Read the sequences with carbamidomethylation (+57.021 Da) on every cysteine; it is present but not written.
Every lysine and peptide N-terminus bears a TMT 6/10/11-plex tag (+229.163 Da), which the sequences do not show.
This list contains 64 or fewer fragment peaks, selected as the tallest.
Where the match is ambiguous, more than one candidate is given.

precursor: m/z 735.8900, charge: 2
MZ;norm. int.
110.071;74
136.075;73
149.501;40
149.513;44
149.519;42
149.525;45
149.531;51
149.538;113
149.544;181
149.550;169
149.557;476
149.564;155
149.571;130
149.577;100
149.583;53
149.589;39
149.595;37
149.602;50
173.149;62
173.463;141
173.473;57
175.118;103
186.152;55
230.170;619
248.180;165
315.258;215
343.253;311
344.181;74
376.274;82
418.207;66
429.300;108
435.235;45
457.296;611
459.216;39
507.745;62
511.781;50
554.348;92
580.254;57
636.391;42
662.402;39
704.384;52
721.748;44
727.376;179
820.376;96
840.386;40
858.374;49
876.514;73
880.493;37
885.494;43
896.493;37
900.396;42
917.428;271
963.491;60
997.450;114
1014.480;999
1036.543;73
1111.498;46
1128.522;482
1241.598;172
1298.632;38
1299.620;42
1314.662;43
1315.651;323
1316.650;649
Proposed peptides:
- LNPPPQCPYR [99%]
Modifications: only the fixed ones
Calculated monoisotopic mass: 1469.7652 Da
Intensity explained: 53%
Backbone bonds with an ion: 7 of 9
Organism: Chaetomium thermophilum
Observed mass: 1469.765 Da
Annotation:
175.12  y1 +R
435.24  y3 +PY
820.38  y6 +PQC
917.43  y7 +P
459.22  y7(2+)
1014.48  y8 +P
507.75  y8(2+)
1128.52  y9 +N
343.25  b1 +L
457.30  b2 +N
554.35  b3 +P
876.51  b6 +PPQ
1036.54  b7 +C
418.21  y3-NH3
900.40  y7-NH3
997.45  y8-NH3
1111.50  y9-NH3
315.26  a1
429.30  a2
727.38  precursor-NH3(2+)
580.25  int PPPQC
136.08  immonium Y
230.17  cleaved tag

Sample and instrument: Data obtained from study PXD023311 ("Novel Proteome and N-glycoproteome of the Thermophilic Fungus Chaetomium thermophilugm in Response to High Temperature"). Sample: Thermochaetoides thermophila. Experimental condition: strain: CGMCC 3.17990; material: mycelium; medium: CCM medium; time: 3 days growth; temperature: 30, 50 and 55 °C mixed in one TMT set; fraction: 3. The proteins were cleaved with trypsin. Spectra were recorded on Q Exactive Plus using HCD fragmentation.